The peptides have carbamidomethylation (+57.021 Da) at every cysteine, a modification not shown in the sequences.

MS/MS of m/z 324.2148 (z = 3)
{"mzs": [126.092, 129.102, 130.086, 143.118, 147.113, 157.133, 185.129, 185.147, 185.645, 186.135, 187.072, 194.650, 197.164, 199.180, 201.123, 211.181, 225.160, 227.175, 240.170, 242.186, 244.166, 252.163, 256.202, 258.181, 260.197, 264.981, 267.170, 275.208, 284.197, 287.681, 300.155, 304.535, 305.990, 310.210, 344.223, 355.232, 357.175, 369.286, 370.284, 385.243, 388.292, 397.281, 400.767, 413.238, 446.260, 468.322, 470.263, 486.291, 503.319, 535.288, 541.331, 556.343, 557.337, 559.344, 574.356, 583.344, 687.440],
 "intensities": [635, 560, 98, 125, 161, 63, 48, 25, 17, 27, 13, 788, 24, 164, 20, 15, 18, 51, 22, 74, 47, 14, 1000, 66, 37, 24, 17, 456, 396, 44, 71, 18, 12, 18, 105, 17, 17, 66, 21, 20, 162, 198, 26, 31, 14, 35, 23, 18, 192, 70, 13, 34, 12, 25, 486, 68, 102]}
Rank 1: [+42.0106]-KIIADIKK
Chance of being right: 75%
Alternative assignments: [+42.0106]-KLLADLKK (prob. 20%)
These differ only by I and L, which have the same mass.
Measured neutral mass: 969.623 Da
What each peak is (top candidate): y1-18 = 129.102 | y1-17 = 130.086 | a1 = 143.118 | y1 = 147.113 | IA-28 internal = 157.133 | IA internal = 185.129 | y3-17^2+ = 186.135 | AD internal = 187.072 | y3^2+ = 194.650 | II-28 internal = 199.180 | II internal = 227.175 | IK internal = 242.186 | y4^2+ = 252.163 | a2 = 256.202 | y2-17 = 258.181 | b2-17 = 267.170 | y2 = 275.208 | b2 = 284.197 | y5^2+ = 287.681 | IAD internal = 300.155 | y6^2+ = 344.223 | a3 = 369.286 | y3-18 = 370.284 | y3 = 388.292 | b3 = 397.281 | y7^2+ = 400.767 | IIAD internal = 413.238 | b4 = 468.322 | y4-17 = 486.291 | y4 = 503.319 | y5-18 = 556.343 | y5 = 574.356 | b5 = 583.344 | y6 = 687.440

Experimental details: Derived from Homo sapiens. Protein cleavage by trypsin. Peptides were fragmented with HCD.